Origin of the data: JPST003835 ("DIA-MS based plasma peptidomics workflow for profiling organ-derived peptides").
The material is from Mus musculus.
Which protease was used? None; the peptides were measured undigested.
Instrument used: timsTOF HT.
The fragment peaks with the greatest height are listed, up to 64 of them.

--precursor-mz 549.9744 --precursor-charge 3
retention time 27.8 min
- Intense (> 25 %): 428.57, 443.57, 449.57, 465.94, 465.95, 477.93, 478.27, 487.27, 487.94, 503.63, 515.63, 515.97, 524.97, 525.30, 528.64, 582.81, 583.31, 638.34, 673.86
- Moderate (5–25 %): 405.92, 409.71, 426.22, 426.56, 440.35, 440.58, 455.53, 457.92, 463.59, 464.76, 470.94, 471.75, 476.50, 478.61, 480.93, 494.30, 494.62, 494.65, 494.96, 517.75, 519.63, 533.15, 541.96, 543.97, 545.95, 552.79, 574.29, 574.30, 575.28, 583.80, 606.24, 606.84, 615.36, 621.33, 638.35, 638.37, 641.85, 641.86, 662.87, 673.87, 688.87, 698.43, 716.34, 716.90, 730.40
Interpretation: RVRMSADAM[Oxidation]LKALLG (60%) / RVRM[Oxidation]SADAMLKALLG (30%)
Too few site-determining ions to place the modification firmly.
Neutral mass: 1646.901 Da
Fragment matches, taking the likeliest candidate: 517.75 (b9^2); 525.30 (b4-H2O); 528.64 (parent-CH4SO^3); 543.97 (parent-H2O^3); 574.29 (b10^2); 638.34 (b11^2); 673.86 (b12^2); 730.40 (b13^2)